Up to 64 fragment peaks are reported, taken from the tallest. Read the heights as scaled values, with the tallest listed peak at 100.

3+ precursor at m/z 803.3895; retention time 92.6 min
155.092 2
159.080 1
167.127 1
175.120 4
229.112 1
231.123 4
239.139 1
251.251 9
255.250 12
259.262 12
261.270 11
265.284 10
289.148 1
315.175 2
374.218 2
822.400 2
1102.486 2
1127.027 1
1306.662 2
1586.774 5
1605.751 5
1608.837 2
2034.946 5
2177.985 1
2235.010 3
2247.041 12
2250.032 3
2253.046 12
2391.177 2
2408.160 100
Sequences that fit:
  [TMTpro]-C[Carbamidomethyl]LEDLASGRPGC[Carbamidomethyl]GELDAQR, probability 60%
Measured neutral mass: 2407.147 Da
Peaks accounted for:
175.120	y(1)
374.218	y(3)
822.400	b(4)
1102.486	y(10)
1306.662	b(9)
1586.774	y(15)
2034.946	b(16)
2408.160	p

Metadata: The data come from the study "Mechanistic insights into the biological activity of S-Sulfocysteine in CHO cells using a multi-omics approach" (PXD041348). Sampled organism(s): Cricetulus griseus. The sample: run type: fraction series; strain: CHO-K1 GS; material: cells; extract: tryptic peptides, high pH reversed-phase fraction; fraction: fraction 2. The proteins were cleaved with trypsin. Source instrument: timsTOF Pro.